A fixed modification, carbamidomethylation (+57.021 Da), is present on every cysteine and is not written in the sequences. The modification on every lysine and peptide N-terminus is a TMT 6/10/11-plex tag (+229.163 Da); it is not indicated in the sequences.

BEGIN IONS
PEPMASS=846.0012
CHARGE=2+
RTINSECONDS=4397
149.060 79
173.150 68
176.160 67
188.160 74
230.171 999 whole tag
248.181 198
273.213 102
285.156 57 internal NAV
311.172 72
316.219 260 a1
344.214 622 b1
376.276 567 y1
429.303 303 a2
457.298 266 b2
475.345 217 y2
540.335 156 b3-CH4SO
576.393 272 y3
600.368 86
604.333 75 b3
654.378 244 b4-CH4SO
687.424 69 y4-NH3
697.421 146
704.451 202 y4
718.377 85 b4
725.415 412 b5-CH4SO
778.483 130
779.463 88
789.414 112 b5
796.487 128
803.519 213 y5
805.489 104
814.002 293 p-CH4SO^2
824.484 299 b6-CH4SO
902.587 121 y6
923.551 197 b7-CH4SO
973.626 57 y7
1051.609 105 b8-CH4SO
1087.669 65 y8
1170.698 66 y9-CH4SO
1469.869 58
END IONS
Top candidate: NLM(+15.99)NAVVQTVK - 0.99
Mods: oxidation on M3 | Formula: C68[13C]8H133N17[15N]2O21S | Theoretical neutral mass: 1689.9853 Da | Explained intensity: 82% | Bond coverage: 10 of 10 | Neutral mass: 1689.988 Da | Order taken from the database: none

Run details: Sample source (organism): Mus musculus. Conditions of this sample: material: spinal cord, Triton X-100 insoluble fraction; extract: 0.5% Triton X-100 insoluble fraction. Peptides were produced with trypsin as the protease. Mass spectrometer: Orbitrap Fusion Lumos.